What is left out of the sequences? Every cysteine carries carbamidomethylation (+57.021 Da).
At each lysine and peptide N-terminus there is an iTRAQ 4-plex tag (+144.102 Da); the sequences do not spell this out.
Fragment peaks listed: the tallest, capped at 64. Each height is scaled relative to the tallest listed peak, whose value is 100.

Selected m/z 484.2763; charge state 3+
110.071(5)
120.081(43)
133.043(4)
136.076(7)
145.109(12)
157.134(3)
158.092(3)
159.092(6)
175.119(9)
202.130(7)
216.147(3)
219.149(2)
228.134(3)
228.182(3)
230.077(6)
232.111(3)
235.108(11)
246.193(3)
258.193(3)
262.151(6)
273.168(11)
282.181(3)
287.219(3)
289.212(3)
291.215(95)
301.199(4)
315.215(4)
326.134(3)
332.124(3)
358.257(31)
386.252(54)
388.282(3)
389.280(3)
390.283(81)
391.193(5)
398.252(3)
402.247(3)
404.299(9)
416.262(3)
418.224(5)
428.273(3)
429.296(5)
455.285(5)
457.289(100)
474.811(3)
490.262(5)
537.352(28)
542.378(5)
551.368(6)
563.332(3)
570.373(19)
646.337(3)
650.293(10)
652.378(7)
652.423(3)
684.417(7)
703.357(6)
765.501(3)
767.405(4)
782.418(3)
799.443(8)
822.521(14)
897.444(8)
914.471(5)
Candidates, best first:
* AGIALNDN(+0.98)FVK: 99%
Calculated mass: 1449.8071 Da | Share of listed intensity explained: 73% | Bonds covered: 10 of 10 | Observed mass: 1449.807 Da
Fragment assignments: 120.08 [immonium F] | 145.11 [intact tag] | 216.15 [b1] | 228.13 [int(LN)] | 230.08 [int(ND)] | 273.17 [b2] | 291.22 [y1] | 358.26 [a3] | 386.25 [b3] | 390.28 [y2] | 429.30 [a4] | 457.29 [b4] | 537.35 [y3] | 542.38 [a5] | 570.37 [b5] | 652.38 [y4] | 684.42 [b6] | 767.41 [y5] | 782.42 [b7-17] | 799.44 [b7] | 897.44 [b8-17] | 914.47 [b8]

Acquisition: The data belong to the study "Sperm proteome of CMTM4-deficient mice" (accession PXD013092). The sample was sourced from Mus musculus. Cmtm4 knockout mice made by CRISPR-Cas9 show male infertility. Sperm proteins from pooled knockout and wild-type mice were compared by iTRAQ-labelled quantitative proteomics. Experimental condition: material: sperm; itraq mix: Cmtm4 knockout and wild type. The proteins underwent trypsin digestion. The instrument in this experiment was Q Exactive.